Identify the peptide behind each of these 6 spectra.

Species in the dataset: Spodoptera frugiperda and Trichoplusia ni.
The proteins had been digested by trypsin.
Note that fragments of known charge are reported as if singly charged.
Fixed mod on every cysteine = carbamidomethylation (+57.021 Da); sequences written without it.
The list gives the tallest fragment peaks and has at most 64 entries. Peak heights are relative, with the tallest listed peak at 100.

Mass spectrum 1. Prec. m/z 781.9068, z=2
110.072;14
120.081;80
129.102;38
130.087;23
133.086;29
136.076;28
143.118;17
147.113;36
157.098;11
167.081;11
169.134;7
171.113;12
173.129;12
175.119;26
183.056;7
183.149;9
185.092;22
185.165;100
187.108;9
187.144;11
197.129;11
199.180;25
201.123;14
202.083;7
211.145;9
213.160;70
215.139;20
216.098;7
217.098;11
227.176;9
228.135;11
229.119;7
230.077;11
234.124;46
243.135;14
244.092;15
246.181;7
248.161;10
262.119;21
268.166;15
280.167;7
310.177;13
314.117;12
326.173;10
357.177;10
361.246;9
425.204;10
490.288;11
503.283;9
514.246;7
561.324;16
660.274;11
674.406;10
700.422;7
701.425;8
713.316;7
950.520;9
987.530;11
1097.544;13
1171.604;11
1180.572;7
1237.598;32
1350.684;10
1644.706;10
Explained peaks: 147.113 [y(1)], 503.283 [y(4)], 987.530 [y(8)], 262.119 [b(2)], 129.102 [y(1)-H2O], 130.087 [y(1)-NH3], 234.124 [a(2)], 357.177 [internal-INE], 120.081 [imm F]
Candidates, best first:
1) NFNSLEELINEIK | fairly confident
Calculated monoisotopic mass: 1561.7988 Da
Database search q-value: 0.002
Source protein: Riboflavin kinase (LOC118278111, A0A2H1WGC4)
Location: 110-122
Protein's organism: Spodoptera frugiperda

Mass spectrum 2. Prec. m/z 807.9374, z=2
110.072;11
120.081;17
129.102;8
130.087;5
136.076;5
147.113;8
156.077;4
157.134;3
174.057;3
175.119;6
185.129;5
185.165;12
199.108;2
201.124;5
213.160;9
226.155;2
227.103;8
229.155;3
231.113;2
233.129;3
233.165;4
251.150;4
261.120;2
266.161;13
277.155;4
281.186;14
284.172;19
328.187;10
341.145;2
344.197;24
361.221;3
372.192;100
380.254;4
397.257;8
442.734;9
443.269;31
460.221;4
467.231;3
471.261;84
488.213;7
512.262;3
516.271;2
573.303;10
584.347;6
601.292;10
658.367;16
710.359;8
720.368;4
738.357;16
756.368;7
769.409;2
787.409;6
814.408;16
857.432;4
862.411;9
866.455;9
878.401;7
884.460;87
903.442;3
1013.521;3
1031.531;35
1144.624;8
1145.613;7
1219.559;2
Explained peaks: 147.113 [y(1)], 284.172 [y(2)], 397.257 [y(3)], 658.367 [y(6)], 787.409 [y(7)], 884.460 [y(8)], 442.734 [y(8)²⁺], 1031.531 [y(9)], 516.271 [y(9)²⁺], 1144.624 [y(10)], 372.192 [b(3)], 471.261 [b(4)], 584.347 [b(5)], 129.102 [y(1)-H2O], 130.087 [y(1)-NH3], 266.161 [y(2)-H2O], 866.455 [y(8)-H2O], 1013.521 [y(9)-H2O], 231.113 [a(2)], 344.197 [a(3)], 443.269 [a(4)], 185.165 [internal-IV-CO], 199.108 [internal-PE-CO], 213.160 [internal-IV], 227.103 [internal-PE], 251.150 [internal-LH], 341.145 [internal-PEGG], 488.213 [internal-PEGGF], 110.072 [imm H], 120.081 [imm F]
Candidates, best first:
1) [-17.0265]-QFIVLFPEGGFLHK | confident
Calculated monoisotopic mass: 1613.8606 Da
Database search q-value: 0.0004

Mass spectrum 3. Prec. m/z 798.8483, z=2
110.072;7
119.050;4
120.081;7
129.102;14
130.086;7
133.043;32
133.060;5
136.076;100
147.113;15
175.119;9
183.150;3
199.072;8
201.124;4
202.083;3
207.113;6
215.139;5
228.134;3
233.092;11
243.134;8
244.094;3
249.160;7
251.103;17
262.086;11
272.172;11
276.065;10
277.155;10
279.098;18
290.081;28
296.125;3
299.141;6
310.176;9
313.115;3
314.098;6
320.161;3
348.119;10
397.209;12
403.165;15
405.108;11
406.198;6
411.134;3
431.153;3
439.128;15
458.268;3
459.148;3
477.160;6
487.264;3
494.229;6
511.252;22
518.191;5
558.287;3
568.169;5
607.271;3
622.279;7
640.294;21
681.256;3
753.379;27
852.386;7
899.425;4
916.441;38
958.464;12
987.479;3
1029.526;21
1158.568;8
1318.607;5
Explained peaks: 147.113 [y(1)], 310.176 [y(2)], 397.209 [y(3)], 511.252 [y(4)], 640.294 [y(5)], 753.379 [y(6)], 916.441 [y(7)], 1029.526 [y(8)], 1158.568 [y(9)], 1318.607 [y(10)], 279.098 [b(2)], 439.128 [b(3)], 568.169 [b(4)], 681.256 [b(5)], 129.102 [y(1)-H2O], 130.086 [y(1)-NH3], 494.229 [y(4)-NH3], 622.279 [y(5)-H2O], 251.103 [a(2)], 411.134 [a(3)], 202.083 [internal-NS], 215.139 [internal-EL-CO], 243.134 [internal-EL], 244.094 [internal-EN], 249.160 [internal-LY-CO], 262.086 [internal-CE-CO], 276.065 [internal-DC], 277.155 [internal-LY], 290.081 [internal-CE], 403.165 [internal-CEL], 405.108 [internal-DCE], 406.198 [internal-ELY], 518.191 [internal-DCEL], 133.043 [imm C(cam)], 136.076 [imm Y]
Candidates, best first:
1) YDCELYLENSYK | confident
Calculated monoisotopic mass: 1595.6814 Da
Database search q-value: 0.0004

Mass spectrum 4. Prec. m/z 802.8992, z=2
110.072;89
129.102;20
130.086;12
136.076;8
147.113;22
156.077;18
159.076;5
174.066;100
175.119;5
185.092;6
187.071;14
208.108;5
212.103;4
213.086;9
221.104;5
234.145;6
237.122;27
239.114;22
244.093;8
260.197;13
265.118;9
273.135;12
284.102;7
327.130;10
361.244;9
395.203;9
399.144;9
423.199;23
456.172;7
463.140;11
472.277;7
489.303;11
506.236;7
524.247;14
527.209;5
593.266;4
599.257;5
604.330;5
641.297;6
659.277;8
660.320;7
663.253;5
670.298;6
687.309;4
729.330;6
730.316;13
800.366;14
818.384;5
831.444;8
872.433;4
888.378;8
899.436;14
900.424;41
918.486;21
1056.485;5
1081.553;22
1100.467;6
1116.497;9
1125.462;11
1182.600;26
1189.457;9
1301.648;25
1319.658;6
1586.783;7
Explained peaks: 147.113 [y(1)], 260.197 [y(2)], 361.244 [y(3)], 489.303 [y(4)], 604.330 [y(5)], 918.486 [y(9)], 1081.553 [y(10)], 1182.600 [y(11)], 1319.658 [y(12)], 187.071 [b(2)], 423.199 [b(4)], 524.247 [b(5)], 687.309 [b(6)], 888.378 [b(9)], 1116.497 [b(11)], 129.102 [y(1)-H2O], 130.086 [y(1)-NH3], 472.277 [y(4)-NH3], 1301.648 [y(12)-H2O], 506.236 [b(5)-H2O], 159.076 [a(2)], 395.203 [a(4)], 221.104 [internal-HT-H2O], 237.122 [internal-TY-CO], 239.114 [internal-HT], 244.093 [internal-DQ], 265.118 [internal-TY], 110.072 [imm H], 136.076 [imm Y]
Candidates, best first:
1) DAVHTYSGGLDQTLK | confident
Calculated monoisotopic mass: 1603.7842 Da
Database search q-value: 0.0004

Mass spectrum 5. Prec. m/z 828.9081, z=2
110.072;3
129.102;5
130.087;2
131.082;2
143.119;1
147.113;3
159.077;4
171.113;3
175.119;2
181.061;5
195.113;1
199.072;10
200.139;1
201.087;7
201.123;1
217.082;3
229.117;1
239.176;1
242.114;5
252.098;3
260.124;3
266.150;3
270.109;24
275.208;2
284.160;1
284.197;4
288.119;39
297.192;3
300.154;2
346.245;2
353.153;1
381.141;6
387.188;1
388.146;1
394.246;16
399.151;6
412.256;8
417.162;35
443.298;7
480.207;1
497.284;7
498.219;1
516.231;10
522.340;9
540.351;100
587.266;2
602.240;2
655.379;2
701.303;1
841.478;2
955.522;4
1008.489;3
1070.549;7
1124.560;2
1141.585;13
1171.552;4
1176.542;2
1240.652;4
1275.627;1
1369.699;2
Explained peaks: 147.113 [y(1)], 275.208 [y(2)], 346.245 [y(3)], 443.298 [y(4)], 540.351 [y(5)], 655.379 [y(6)], 841.478 [y(8)], 955.522 [y(9)], 1070.549 [y(10)], 1141.585 [y(11)], 1240.652 [y(12)], 1369.699 [y(13)], 217.082 [b(2)], 288.119 [b(3)], 417.162 [b(4)], 516.231 [b(5)], 587.266 [b(6)], 129.102 [y(1)-H2O], 130.087 [y(1)-NH3], 1124.560 [y(11)-NH3], 199.072 [b(2)-H2O], 270.109 [b(3)-H2O], 399.151 [b(4)-H2O], 498.219 [b(5)-H2O], 260.124 [a(3)], 131.082 [internal-SA-CO], 143.119 [internal-VA-CO], 159.077 [internal-SA], 171.113 [internal-VA], 195.113 [internal-PP], 200.139 [internal-AK], 201.087 [internal-AE], 201.123 [internal-EV-CO], 229.117 [internal-EV], 266.150 [internal-PPA], 297.192 [internal-PAK], 300.154 [internal-AEV], 387.188 [internal-SAEV], 388.146 [internal-ADNS], 394.246 [internal-PPAK]
Candidates, best first:
1) [+42.0106]-SSAEVADNSVDPPAKK | confident
Calculated monoisotopic mass: 1655.8002 Da
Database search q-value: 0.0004

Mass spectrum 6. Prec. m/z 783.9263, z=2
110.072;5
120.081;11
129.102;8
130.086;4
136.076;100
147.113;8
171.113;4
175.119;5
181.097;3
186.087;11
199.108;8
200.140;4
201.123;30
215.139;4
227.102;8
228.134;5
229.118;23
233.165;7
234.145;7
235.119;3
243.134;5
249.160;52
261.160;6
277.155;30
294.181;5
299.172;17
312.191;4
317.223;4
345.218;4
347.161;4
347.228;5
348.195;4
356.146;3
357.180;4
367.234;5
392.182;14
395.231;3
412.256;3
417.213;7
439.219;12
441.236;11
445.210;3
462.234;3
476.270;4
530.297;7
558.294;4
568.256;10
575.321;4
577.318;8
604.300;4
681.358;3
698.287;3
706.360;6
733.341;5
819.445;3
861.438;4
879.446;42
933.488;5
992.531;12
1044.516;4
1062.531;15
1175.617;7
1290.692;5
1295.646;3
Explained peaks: 147.113 [y(1)], 439.219 [y(3)], 568.256 [y(4)], 879.446 [y(7)], 992.531 [y(8)], 1290.692 [y(11)], 277.155 [b(2)], 348.195 [b(3)], 462.234 [b(4)], 575.321 [b(5)], 129.102 [y(1)-H2O], 130.086 [y(1)-NH3], 861.438 [y(7)-H2O], 445.210 [b(4)-NH3], 558.294 [b(5)-NH3], 249.160 [a(2)], 171.113 [internal-PT-CO], 181.097 [internal-PT-H2O], 186.087 [internal-AN], 199.108 [internal-PT], 200.140 [internal-NL-CO], 215.139 [internal-TL], 228.134 [internal-NL], 243.134 [internal-LE], 294.181 [internal-LPT-H2O], 299.172 [internal-LAN], 312.191 [internal-LPT], 412.256 [internal-LANL], 441.236 [internal-PTLE], 604.300 [internal-PTLEY], 733.341 [internal-PTLEYE], 136.076 [imm Y]
Candidates, best first:
1) YLANLLPTLEYEK | confident
Calculated monoisotopic mass: 1565.8341 Da
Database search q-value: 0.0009